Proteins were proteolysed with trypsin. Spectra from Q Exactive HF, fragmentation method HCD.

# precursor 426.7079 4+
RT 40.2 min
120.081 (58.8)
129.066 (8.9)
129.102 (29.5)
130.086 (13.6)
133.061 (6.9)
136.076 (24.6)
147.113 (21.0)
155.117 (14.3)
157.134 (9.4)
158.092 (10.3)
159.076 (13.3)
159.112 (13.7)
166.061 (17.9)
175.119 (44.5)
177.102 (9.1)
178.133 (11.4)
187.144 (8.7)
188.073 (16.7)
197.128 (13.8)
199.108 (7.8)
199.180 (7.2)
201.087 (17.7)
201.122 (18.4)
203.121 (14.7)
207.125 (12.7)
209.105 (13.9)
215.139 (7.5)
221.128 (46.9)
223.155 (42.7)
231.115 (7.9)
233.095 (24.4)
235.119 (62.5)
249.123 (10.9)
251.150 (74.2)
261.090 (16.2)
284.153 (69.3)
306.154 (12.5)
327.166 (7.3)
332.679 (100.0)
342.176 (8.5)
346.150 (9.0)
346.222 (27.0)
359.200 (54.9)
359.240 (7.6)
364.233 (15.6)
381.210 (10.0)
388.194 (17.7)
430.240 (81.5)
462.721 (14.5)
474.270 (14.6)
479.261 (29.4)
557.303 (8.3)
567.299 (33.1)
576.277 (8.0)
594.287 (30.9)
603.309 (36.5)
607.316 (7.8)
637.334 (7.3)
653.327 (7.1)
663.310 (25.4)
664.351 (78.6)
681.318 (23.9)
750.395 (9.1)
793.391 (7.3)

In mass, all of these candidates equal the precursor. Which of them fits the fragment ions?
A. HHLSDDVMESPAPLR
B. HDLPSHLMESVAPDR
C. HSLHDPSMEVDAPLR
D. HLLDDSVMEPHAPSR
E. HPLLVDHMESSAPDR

Answer: D
The number of matched b and y ions is 1 for A, 2 for B, 1 for C, 14 for D and 2 for E.

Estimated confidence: very high
Marked peaks: y1-NH3 = 158.092; y1 = 175.119; internal VM-CO = 203.121; internal PH-CO = 207.125; internal HA = 209.105; a2 = 223.155; internal VM = 231.115; internal ME-CO = 233.095; internal PH = 235.119; b2 = 251.150; internal ME = 261.090; y5²⁺ = 284.153; internal PHA = 306.154; y6²⁺ = 332.679; y3-NH3 = 342.176; b3-H2O = 346.222; y3 = 359.200; b3 = 364.233; y7-H2O²⁺ = 388.194; y4 = 430.240; y8²⁺ = 462.721; b4 = 479.261; y5 = 567.299; b5-H2O = 576.277; b5 = 594.287; a6 = 653.327; b6-H2O = 663.310; y6 = 664.351; b6 = 681.318; y7 = 793.391